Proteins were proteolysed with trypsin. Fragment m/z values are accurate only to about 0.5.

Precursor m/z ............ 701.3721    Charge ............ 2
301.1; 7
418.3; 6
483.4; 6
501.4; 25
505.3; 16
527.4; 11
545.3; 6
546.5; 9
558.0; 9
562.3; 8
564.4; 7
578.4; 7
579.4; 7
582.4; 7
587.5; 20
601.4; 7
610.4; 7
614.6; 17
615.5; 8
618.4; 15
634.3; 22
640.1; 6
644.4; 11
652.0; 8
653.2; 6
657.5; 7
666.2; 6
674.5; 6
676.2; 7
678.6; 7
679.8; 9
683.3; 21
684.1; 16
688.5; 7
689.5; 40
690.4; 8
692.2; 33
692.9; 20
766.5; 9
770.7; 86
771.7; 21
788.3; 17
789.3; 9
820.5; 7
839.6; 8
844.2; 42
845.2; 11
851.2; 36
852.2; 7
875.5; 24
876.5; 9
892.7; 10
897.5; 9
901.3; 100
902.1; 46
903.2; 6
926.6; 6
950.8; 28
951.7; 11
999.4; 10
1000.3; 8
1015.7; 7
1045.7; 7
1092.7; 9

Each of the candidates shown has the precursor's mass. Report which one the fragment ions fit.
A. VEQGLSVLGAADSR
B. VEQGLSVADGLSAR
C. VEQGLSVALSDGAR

VEQGLSVALSDGAR, labeled C.

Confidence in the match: secure
Annotated peaks:
418.3  y4
505.3  y5
618.4  y6
689.5  y7
788.3  y8
875.5  y9
1045.7  y11
587.5  y12^2+
652.0  y13^2+
527.4  b5
614.6  b6
897.5  b9
601.4  y6-NH3
766.5  b8-H2O
692.2  p-H2O^2+
615.5  b6 isotope
690.4  y7 isotope
789.3  y8 isotope
876.5  y9 isotope